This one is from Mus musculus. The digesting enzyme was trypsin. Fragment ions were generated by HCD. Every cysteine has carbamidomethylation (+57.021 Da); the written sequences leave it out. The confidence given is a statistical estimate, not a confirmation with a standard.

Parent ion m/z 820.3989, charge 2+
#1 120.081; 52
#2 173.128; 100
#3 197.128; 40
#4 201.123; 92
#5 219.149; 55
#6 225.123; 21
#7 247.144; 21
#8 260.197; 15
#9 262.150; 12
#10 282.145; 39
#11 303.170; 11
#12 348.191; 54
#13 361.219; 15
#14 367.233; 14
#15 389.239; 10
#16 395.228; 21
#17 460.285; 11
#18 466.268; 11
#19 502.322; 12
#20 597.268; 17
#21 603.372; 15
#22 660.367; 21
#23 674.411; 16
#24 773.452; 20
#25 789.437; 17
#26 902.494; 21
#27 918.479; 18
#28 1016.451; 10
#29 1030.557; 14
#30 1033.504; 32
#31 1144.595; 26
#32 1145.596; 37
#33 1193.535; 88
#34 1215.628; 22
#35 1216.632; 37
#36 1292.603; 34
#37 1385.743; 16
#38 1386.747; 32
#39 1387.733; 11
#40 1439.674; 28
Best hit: TVFVCDEDATLELK
P(correct): 0.99
PTMs: only the fixed ones
Elemental formula: C71H114N16O26S
Calculated mass: 1638.7811 Da
Protein: Glucosamine-6-phosphate deaminase 1 (Gnpda1, O88958)
Residues: 235-248
Residues whose order the peaks leave open: T1-V2, L13-K14
Fragment ions: 120.081 [immonium F]; 173.128 [a2+]; 201.123 [b2+]; 219.149 [internal VF-CO]; 247.144 [internal VF]; 260.197 [y2+]; 348.191 [b3+]; 389.239 [y3+]; 502.322 [y4+]; 597.268 [y10++]; 603.372 [y5+]; 674.411 [y6+]; 789.437 [y7+]; 918.479 [y8+]; 1033.504 [y9+]; 1193.535 [y10+]; 1292.603 [y11+]; 1439.674 [y12+]